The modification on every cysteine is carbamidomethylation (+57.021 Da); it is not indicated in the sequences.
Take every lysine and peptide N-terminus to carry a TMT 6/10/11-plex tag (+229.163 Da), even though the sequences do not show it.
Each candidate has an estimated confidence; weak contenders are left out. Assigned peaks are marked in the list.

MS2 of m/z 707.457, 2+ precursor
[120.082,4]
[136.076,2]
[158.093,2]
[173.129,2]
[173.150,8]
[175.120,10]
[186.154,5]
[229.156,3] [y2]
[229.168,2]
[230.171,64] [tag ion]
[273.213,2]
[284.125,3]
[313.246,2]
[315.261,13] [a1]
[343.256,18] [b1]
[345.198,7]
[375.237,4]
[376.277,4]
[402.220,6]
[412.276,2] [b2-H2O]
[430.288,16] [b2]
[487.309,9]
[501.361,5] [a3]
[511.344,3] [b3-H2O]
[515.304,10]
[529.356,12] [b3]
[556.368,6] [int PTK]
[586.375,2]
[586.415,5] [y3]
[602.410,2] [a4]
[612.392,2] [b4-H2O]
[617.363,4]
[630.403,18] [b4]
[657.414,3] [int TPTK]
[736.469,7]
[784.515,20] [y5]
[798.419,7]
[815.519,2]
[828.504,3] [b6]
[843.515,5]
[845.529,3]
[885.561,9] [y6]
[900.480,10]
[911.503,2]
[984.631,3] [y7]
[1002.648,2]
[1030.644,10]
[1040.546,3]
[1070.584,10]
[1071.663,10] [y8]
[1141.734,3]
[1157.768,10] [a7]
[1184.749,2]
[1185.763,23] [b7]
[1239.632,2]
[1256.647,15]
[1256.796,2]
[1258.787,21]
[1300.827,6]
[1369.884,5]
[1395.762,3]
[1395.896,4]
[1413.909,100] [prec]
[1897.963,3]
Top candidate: ISVTPTKPL (0.99)
Calculated monoisotopic mass: 1412.9008 Da | Matched intensity: 62% | Cleavages seen: 6 of 8 | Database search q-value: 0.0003 | Species: Cupriavidus necator | Residues whose order the peaks leave open: P5-T6, P8-L9

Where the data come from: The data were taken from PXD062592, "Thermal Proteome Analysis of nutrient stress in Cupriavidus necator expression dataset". The specimen is from Cupriavidus necator H16. The sample: strain: H16; material: cells. Digested with trypsin. The instrument was Q Exactive. Processing: isotope clusters collapsed and converted to charge 1; other peaks left as measured.